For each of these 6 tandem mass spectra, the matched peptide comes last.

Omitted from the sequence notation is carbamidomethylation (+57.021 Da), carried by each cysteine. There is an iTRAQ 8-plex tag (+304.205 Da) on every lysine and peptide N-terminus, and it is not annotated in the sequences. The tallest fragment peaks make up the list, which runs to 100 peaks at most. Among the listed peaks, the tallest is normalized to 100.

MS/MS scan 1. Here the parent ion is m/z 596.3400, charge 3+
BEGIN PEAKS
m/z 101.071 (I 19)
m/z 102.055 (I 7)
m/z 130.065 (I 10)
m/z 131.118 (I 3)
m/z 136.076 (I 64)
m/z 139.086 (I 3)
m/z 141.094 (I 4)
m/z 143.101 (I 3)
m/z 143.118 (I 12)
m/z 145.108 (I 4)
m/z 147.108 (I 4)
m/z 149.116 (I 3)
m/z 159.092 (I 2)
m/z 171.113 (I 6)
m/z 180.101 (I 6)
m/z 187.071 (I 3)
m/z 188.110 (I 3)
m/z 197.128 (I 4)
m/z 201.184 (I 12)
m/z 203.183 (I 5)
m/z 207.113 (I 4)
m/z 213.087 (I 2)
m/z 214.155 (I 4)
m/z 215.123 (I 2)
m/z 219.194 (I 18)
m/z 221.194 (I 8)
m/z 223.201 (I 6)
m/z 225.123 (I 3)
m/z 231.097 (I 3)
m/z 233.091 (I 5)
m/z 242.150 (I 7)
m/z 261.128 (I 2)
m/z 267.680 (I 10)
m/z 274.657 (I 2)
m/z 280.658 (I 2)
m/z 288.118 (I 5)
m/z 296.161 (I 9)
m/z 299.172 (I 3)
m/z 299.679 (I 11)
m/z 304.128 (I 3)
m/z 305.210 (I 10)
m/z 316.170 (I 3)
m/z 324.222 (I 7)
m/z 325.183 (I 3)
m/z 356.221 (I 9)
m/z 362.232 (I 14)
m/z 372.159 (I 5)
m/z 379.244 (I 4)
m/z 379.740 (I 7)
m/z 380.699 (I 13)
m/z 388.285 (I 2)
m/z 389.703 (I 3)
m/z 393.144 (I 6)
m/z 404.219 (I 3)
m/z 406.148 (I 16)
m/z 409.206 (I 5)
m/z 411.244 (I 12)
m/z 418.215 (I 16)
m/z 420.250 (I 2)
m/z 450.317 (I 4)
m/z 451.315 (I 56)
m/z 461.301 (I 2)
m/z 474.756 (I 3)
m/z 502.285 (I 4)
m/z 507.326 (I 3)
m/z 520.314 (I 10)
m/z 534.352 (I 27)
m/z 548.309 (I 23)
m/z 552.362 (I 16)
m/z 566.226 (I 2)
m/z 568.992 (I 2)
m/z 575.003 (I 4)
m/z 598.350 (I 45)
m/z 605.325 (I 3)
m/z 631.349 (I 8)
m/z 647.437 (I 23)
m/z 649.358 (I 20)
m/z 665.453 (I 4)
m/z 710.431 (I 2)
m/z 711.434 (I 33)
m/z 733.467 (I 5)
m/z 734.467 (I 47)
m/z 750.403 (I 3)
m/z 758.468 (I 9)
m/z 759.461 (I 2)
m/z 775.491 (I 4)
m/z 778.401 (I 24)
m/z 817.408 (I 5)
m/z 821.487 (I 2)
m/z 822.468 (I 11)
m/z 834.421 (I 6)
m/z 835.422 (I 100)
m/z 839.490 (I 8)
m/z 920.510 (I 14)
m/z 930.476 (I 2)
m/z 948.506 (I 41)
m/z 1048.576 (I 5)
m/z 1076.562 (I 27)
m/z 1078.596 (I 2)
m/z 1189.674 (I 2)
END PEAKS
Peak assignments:
451.315  y1 +K
598.350  y2 +M[+15.9949]
299.679  y2++
711.434  y3 +L
356.221  y3++
839.490  y4 +Q
420.250  y4++
362.232  b1 +G
548.309  b2 +W
649.358  b3 +T
778.401  b4 +E
835.422  b5 +G
948.506  b6 +L
1076.562  b7 +Q
534.352  y2-CH4SO
267.680  y2-CH4SO++
647.437  y3-CH4SO
324.222  y3-CH4SO++
775.491  y4-CH4SO
821.487  y4-H2O
822.468  y4-NH3
631.349  b3-H2O
817.408  b5-H2O
520.314  a2
750.403  a4
920.510  a6
575.003  prec-CH4SO+++
143.118  internal GL-CO
171.113  internal GL
187.071  internal EG
213.087  internal TE-H2O
214.155  internal LQ-CO
231.097  internal TE
242.150  internal LQ
261.128  internal LM[+15.9949]
288.118  internal TEG
299.172  internal GLQ
101.071  imm(Q)
102.055  imm(E)
159.092  imm(W)
305.210  intact tag
Best candidate: GWTEGLQLM[+15.9949]K
Probability correct: 0.99
Mods: oxidation on M9; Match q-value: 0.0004; Organism: Phaeodactylum tricornutum; Measured neutral mass: 1785.998 Da

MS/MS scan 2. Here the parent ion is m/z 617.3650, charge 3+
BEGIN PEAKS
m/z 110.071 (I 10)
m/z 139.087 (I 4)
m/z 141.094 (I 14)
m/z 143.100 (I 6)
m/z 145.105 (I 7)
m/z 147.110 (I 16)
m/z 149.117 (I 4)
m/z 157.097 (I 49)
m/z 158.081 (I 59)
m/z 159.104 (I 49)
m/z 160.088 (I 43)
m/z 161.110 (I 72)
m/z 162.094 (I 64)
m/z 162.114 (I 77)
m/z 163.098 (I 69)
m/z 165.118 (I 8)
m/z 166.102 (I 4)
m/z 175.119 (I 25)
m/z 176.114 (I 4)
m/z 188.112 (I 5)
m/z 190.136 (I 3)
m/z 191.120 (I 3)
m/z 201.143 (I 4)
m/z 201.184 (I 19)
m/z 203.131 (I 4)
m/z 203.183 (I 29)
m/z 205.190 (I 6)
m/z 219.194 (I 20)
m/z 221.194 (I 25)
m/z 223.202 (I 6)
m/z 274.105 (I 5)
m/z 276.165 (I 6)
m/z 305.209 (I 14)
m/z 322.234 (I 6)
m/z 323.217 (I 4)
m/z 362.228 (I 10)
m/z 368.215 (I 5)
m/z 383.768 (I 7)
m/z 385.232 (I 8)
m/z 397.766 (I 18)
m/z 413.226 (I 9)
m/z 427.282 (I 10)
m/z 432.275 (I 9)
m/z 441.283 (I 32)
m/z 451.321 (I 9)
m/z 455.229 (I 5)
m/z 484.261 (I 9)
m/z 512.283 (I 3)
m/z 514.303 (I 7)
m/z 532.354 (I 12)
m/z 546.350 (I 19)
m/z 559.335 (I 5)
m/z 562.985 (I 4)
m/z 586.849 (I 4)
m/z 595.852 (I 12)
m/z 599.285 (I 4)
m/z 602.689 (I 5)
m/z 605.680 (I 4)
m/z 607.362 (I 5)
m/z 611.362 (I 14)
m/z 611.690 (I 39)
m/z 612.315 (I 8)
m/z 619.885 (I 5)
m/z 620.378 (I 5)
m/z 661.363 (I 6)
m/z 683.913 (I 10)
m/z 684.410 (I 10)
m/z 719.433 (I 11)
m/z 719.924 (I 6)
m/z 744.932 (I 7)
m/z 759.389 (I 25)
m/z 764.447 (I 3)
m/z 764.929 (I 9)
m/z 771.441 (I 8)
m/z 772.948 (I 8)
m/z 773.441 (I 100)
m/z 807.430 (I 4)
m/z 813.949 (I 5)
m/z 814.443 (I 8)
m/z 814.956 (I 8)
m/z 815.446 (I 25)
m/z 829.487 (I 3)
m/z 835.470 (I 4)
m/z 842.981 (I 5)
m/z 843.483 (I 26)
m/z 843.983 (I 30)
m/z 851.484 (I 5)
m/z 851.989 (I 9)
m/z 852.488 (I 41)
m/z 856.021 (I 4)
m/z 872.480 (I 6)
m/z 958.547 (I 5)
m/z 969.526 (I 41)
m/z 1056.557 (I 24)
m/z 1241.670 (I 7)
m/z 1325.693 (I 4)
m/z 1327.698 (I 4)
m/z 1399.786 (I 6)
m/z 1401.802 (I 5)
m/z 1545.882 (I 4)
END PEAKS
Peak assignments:
175.119  y1 +R
276.165  y2 +T
413.226  y3 +H
484.261  y4 +A
612.315  y5 +Q
759.389  y6 +F
872.480  y7 +I
969.526  y8 +P
1056.557  y9 +S
744.932  y10++ +K
362.228  b1 +G
397.766  b2++ +K
441.283  b3++ +S
546.350  b5++ +PI
619.885  b6++ +F
683.913  b7++ +Q
719.433  b8++ +A
432.275  b3-H2O++
829.487  b10-H2O++
611.362  prec-H2O+++
611.690  prec-NH3+++
110.071  imm(H)
305.209  intact tag
684.410  b7++ isotope
Best candidate: GKSPIFQAHTR
Probability correct: 0.99
Mods: only the fixed ones; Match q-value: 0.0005; Organism: Phaeodactylum tricornutum; Measured neutral mass: 1849.073 Da

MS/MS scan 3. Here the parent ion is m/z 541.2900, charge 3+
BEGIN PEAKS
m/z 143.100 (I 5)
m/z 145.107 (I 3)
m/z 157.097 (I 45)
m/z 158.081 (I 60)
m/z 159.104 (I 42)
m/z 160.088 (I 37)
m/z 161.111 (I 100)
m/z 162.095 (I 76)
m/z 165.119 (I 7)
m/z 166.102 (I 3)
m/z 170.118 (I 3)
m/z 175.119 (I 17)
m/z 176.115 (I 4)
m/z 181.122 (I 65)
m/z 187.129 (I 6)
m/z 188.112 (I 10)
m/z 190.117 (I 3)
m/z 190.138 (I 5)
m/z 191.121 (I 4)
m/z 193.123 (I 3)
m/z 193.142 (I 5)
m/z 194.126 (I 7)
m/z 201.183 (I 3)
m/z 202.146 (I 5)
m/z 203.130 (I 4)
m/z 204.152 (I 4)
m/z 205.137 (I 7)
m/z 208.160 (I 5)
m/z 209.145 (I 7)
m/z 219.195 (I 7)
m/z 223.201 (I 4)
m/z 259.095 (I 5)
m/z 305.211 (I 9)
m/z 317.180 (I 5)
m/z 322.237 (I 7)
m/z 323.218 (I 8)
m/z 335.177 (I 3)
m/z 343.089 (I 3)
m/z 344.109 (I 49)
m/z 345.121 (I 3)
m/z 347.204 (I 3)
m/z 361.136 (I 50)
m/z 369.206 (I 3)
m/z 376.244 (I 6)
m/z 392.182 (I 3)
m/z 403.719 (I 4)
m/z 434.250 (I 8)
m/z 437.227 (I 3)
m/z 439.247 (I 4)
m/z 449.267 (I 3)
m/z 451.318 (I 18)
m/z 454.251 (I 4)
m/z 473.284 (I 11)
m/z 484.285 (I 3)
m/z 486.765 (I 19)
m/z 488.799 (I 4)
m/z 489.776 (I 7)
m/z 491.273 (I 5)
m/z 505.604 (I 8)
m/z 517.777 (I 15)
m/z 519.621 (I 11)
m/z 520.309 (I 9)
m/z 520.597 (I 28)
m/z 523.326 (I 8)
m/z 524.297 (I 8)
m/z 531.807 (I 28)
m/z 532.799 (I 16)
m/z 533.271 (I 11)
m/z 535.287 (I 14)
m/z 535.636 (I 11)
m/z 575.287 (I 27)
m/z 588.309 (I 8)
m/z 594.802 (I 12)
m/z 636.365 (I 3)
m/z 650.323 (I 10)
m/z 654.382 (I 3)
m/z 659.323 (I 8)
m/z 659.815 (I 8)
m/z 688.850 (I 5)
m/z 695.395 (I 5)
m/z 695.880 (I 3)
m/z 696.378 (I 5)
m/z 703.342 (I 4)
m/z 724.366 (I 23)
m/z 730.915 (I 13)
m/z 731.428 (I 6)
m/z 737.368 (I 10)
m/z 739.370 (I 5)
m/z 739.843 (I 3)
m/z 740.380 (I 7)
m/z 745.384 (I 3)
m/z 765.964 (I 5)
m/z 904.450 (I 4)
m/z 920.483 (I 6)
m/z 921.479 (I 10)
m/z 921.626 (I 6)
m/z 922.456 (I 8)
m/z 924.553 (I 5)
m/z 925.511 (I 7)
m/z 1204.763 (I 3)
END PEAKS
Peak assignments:
175.119  y1 +R
473.284  y4 +NLA
588.309  y5 +D
703.342  y6 +D
486.765  y8++ +RI
594.802  y10++ +TD
434.250  b1 +E
650.323  b3 +TD
403.719  b4++ +R
517.777  b6++ +ID
575.287  b7++ +D
688.850  b9++ +NL
724.366  b10++ +A
535.287  prec-H2O+++
305.211  intact tag
Best candidate: ETDRIDDNLAR
Probability correct: 0.90
Mods: only the fixed ones; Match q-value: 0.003; Organism: Phaeodactylum tricornutum; Measured neutral mass: 1620.848 Da

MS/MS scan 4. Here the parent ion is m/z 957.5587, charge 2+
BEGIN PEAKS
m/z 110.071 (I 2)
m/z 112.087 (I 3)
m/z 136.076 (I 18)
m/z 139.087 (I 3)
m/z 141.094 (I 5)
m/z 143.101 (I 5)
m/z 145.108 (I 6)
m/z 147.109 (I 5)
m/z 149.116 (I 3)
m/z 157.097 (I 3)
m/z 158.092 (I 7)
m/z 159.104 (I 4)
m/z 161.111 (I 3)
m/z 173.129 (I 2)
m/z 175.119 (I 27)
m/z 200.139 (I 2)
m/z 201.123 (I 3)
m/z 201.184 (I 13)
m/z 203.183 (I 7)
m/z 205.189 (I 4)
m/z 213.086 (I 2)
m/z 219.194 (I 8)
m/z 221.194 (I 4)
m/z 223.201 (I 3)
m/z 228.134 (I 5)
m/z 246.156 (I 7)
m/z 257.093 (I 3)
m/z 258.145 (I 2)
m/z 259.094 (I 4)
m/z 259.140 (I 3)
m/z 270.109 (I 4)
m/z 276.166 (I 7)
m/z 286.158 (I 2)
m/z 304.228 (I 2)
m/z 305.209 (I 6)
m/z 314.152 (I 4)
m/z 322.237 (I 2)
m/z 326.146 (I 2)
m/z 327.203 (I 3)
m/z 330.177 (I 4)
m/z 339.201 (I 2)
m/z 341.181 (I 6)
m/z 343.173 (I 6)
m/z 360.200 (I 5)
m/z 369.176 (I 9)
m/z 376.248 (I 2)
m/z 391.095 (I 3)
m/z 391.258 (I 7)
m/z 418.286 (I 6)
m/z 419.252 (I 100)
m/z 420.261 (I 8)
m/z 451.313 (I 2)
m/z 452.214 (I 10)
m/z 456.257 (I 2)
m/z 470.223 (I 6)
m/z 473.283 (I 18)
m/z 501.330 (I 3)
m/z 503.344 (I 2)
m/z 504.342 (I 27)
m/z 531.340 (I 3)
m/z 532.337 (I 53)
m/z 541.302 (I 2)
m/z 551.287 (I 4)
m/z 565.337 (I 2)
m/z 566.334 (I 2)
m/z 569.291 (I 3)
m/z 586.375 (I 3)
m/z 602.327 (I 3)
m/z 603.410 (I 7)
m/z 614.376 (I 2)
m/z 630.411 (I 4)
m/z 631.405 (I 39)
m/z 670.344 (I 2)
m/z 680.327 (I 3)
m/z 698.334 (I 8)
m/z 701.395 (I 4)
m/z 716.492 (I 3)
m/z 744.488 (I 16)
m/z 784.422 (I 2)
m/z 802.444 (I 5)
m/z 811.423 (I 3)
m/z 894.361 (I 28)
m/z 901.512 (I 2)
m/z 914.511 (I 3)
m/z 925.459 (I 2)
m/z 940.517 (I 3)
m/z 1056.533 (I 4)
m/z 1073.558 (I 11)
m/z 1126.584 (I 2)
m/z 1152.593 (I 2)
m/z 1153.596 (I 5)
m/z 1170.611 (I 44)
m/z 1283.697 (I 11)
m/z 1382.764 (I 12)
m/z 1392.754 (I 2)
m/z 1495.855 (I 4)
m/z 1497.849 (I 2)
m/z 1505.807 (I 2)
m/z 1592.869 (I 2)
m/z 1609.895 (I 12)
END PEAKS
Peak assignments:
175.119  y1 +R
246.156  y2 +A
360.200  y3 +N
473.283  y4 +I
602.327  y5 +E
701.395  y6 +V
802.444  y7 +T
901.512  y8 +V
1073.558  y10 +DG
1170.611  y11 +P
1283.697  y12 +I
1382.764  y13 +V
1495.855  y14 +I
419.252  b1 +N
532.337  b2 +I
631.405  b3 +V
744.488  b4 +I
158.092  y1-NH3
343.173  y3-NH3
456.257  y4-NH3
784.422  y7-H2O
940.517  y9-H2O
1056.533  y10-NH3
1152.593  y11-H2O
1153.596  y11-NH3
614.376  b3-NH3
391.258  a1
504.342  a2
603.410  a3
157.097  internal GV
173.129  internal VT-CO
200.139  internal IN-CO
201.123  internal VT
213.086  internal PD
228.134  internal IN
258.145  internal GVT
270.109  internal PDG
369.176  internal PDGV
470.223  internal PDGVT
569.291  internal PDGVTV
112.087  imm(R-NH3)
Best candidate: NIVIPDGVTVEINAR
Probability correct: 0.99
Mods: only the fixed ones; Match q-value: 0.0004; Organism: Phaeodactylum tricornutum; Measured neutral mass: 1913.103 Da

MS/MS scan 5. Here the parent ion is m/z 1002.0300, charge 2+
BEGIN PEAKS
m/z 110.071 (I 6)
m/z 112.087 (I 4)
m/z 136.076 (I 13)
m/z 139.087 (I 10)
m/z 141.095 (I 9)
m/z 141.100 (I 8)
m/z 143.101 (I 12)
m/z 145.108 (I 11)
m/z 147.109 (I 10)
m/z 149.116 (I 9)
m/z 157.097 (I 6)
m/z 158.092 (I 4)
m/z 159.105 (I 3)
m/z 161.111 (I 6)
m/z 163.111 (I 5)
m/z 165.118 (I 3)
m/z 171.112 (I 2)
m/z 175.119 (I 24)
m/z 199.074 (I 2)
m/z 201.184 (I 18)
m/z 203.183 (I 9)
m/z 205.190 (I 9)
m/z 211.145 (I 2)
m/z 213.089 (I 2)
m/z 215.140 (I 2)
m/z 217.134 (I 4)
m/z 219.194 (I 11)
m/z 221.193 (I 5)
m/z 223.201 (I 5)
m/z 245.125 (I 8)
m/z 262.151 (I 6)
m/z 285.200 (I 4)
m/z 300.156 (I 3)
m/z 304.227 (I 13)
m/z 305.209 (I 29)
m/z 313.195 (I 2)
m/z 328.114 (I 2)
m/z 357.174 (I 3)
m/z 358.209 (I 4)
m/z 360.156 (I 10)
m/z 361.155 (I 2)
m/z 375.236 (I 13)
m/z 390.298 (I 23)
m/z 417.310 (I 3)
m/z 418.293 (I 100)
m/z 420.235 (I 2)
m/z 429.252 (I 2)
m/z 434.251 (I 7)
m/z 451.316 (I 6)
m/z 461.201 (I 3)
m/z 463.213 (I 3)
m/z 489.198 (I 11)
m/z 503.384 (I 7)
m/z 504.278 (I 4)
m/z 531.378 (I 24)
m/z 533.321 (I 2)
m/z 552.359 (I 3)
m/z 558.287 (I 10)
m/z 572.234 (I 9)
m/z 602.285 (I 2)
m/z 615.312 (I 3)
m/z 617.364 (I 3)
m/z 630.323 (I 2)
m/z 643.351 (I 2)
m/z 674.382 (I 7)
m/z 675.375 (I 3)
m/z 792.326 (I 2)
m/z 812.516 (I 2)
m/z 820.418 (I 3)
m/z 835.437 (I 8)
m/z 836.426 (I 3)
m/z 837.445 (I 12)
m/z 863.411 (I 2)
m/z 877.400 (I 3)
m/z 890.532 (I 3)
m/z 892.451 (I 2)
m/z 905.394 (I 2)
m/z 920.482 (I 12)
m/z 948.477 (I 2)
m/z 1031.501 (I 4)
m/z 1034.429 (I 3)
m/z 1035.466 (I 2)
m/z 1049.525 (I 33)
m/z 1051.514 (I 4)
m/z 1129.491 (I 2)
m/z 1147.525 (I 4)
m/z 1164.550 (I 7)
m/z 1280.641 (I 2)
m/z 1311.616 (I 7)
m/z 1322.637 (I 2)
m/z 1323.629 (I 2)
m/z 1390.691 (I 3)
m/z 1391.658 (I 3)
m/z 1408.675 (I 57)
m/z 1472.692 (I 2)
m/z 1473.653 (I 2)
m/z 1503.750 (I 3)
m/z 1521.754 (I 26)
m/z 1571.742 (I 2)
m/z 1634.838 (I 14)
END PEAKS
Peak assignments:
175.119  y1 +R
262.151  y2 +S
375.236  y3 +I
504.278  y4 +E
617.364  y5 +L
674.382  y6 +G
837.445  y7 +Y
1472.692  y12
418.293  b1 +I
531.378  b2 +L
890.532  b5 +PFD
158.092  y1-NH3
245.125  y2-NH3
358.209  y3-NH3
820.418  y7-NH3
920.482  y8-CH4SO
1049.525  y9-CH4SO
1164.550  y10-CH4SO
1311.616  y11-CH4SO
1408.675  y12-CH4SO
1521.754  y13-CH4SO
390.298  a1
503.384  a2
300.156  internal GLE
360.156  internal PFD
489.198  internal PFDE
112.087  imm(R-NH3)
136.076  imm(Y)
Best candidate: ILPFDEM[+15.9949]YGLEISR
Probability correct: 0.99
Mods: oxidation on M7; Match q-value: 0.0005; Organism: Phaeodactylum tricornutum; Measured neutral mass: 2002.045 Da

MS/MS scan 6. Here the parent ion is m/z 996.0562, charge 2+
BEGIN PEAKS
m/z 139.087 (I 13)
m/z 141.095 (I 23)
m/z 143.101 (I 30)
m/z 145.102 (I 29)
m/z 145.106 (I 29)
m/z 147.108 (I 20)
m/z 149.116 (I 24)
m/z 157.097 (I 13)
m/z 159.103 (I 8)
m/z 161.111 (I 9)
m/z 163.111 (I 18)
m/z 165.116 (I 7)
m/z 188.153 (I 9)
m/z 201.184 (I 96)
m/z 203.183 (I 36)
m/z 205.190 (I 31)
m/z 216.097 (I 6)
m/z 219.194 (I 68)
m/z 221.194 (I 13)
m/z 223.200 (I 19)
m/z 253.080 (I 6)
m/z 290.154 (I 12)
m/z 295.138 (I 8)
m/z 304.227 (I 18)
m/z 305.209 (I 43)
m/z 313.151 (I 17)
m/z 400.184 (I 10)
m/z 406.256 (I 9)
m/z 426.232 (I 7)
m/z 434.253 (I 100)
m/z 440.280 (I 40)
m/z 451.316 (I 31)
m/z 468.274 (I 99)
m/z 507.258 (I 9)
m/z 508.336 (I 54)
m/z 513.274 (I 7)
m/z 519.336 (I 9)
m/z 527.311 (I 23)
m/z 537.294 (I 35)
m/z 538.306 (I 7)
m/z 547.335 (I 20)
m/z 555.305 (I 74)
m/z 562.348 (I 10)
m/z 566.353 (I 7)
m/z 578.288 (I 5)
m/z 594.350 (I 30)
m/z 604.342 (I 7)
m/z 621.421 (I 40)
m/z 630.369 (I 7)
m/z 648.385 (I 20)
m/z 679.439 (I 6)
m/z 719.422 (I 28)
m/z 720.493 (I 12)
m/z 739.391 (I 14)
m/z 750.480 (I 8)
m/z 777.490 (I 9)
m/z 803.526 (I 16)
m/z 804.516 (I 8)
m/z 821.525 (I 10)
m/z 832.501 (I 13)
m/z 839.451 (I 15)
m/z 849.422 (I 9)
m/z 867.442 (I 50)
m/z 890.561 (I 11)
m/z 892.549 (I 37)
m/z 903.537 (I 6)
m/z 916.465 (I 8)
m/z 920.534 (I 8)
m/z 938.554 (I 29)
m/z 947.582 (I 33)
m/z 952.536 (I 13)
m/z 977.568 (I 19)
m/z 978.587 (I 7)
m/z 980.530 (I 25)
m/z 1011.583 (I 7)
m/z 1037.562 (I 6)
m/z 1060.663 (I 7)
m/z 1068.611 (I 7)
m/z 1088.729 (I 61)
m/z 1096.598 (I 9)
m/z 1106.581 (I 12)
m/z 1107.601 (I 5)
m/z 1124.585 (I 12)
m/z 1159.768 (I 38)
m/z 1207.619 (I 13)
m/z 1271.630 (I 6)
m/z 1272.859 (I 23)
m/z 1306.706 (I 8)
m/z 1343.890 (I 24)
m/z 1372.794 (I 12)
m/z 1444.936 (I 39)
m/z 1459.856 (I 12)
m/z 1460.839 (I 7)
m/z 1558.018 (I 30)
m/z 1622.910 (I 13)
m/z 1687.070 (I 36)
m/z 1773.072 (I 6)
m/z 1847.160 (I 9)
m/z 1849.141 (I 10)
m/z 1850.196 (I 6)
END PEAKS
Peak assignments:
451.316  y1 +K
508.336  y2 +G
621.421  y3 +L
720.493  y4 +V
1011.583  y7 +GSM[+15.9949]
468.274  b1 +Y
555.305  b2 +S
739.391  b4 +PS
867.442  b5 +Q
980.530  b6 +I
1037.562  b7 +G
1124.585  b8 +S
1271.630  b9 +M[+15.9949]
803.526  y5-CH4SO
890.561  y6-CH4SO
947.582  y7-CH4SO
1060.663  y8-CH4SO
537.294  b2-H2O
1106.581  b8-H2O
1207.619  b9-CH4SO
440.280  a1
527.311  a2
839.451  a5
952.536  a6
295.138  internal PSQ-H2O
313.151  internal PSQ
400.184  internal SPSQ
426.232  internal PSQI
305.209  intact tag
Best candidate: YSPSQIGSM[+15.9949]VLGK
Probability correct: 0.99
Mods: oxidation on M9; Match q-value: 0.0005; Organism: Phaeodactylum tricornutum; Measured neutral mass: 1990.098 Da

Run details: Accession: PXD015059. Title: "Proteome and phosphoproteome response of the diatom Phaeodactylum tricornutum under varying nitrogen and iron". Origin (species): Phaeodactylum tricornutum. The enzyme used for digestion was trypsin. The spectra were recorded on LTQ Orbitrap Velos.